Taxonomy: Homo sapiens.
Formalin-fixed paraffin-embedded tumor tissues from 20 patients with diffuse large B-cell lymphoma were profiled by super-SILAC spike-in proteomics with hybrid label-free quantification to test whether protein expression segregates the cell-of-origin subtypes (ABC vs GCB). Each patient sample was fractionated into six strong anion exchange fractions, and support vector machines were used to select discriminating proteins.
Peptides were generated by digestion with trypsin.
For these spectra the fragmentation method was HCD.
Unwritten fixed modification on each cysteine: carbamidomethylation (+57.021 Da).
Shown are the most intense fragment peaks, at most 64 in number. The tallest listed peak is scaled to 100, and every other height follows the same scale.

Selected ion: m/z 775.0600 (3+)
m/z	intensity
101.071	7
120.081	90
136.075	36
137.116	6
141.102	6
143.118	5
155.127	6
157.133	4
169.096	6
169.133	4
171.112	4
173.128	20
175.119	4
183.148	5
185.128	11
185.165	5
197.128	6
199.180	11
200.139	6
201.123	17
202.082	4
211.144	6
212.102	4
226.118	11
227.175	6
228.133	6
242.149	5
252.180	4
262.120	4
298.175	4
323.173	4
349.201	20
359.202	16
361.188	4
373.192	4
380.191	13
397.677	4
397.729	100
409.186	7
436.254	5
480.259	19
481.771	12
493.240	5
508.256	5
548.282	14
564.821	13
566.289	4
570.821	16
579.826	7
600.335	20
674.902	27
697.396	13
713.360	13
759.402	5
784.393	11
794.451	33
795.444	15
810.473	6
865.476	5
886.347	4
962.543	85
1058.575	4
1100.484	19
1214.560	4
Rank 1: PGPQSVFAN(+0.98)SDLFPAPPQIPSR
Reliability: more likely than not, 75%
Close rivals: PGPQSVFANSDLFPAPPQIPSR as its M+1 isotope, less likely, 20%
A deamidated peptide is hard to tell from a heavier isotope of the unmodified one.
Protein: Dynamin-2 (DNM2, P50570) | Organism: Homo sapiens
Peak labels, taking the likeliest candidate: 397.729 y7 2+, 120.081 Imm-F, 962.543 y9, 794.451 y7, 349.201 y6 2+, 600.335 y5, 359.202 y3, 548.282 b6-H2O, 697.396 y6, 380.191 b4, 713.360 b7, 481.771 y9 2+, 784.393 b8, 226.118 int. PQ, 101.071 Imm-Q, 141.102 int. PA-CO, 228.133 y4-NH3 2+, 169.096 int. PA, 211.144 int. IP, 436.254 int. PPQI, 242.149 int. QI, 183.148 int. IP-CO, 865.476 y8, 566.289 b6, 175.119 y1, 1214.560 b12, 298.175 int. IPS